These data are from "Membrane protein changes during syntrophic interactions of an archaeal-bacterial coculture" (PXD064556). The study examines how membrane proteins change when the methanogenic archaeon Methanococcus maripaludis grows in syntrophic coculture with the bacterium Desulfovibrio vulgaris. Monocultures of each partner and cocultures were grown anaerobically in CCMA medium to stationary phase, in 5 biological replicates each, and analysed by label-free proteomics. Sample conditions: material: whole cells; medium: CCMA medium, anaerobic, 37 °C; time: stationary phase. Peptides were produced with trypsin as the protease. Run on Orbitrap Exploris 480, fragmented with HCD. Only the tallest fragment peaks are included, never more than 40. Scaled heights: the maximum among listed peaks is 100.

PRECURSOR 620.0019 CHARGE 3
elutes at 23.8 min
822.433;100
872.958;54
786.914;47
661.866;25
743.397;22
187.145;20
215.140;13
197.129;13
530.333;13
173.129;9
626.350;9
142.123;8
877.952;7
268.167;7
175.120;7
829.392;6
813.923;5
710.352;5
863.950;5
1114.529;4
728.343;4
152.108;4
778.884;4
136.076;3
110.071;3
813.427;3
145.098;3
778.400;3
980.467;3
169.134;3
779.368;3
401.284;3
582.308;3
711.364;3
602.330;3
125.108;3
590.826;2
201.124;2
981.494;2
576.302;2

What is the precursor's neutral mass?
The value is 1856.984 Da, the product of (m/z − 1.00728) and 3.

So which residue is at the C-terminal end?
Arginine, symbol R.

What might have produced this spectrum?
- LTASYAALREHDELLR (prob. 99%)

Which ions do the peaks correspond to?
- 175.12: y(1)
- 401.28: y(3)
- 530.33: y(4)
- 590.83: y(9)^2+
- 626.35: y(10)^2+
- 661.87: y(11)^2+
- 743.40: y(12)^2+
- 786.91: y(13)^2+
- 822.43: y(14)^2+
- 872.96: y(15)^2+
- 582.31: y(15)^3+
- 215.14: b(2)
- 778.40: y(13)-NH3^2+
- 813.43: y(14)-H2O^2+
- 813.92: y(14)-NH3^2+
- 863.95: y(15)-H2O^2+
- 197.13: b(2)-H2O
- 268.17: b(3)-H2O
- 187.15: a(2)
- 110.07: imm H
- 136.08: imm Y